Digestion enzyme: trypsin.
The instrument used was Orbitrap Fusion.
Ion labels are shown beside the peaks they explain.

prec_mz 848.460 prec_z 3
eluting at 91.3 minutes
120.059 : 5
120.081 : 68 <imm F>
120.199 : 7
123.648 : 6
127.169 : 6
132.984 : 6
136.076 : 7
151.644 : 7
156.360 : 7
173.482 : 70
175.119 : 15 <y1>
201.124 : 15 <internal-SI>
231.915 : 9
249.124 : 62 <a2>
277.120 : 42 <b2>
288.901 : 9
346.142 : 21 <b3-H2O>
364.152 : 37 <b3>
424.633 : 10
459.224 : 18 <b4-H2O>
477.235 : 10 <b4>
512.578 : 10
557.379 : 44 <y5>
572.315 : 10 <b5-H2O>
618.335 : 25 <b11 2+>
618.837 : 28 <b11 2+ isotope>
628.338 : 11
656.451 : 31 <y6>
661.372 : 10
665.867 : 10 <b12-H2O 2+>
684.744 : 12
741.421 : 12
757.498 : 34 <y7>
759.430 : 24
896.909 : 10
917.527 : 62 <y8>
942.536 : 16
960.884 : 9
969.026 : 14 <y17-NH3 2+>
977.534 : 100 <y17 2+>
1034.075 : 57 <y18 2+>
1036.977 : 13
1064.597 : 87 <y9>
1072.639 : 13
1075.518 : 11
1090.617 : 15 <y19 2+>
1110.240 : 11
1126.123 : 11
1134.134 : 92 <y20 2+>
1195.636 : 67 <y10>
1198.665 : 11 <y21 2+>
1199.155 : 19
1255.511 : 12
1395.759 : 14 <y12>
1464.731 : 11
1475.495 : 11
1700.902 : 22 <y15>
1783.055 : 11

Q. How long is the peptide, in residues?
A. A total of 22 residues.

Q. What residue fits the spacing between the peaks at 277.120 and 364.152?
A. It works out to 87.032, which fits serine (S) (residue mass 87.032).

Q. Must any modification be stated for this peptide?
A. Yes, report carbamidomethylation on C15.

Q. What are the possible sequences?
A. FESILPRPHASIMFC[Carbamidomethyl]TVGVLLR (prob. 99%)

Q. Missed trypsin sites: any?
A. None.

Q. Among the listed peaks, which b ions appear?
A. b2, b3, b4 and b11.

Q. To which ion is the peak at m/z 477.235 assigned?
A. m/z: 477.235 | Ion: b4 | Description: the first 4 residues (FESI), charge 1+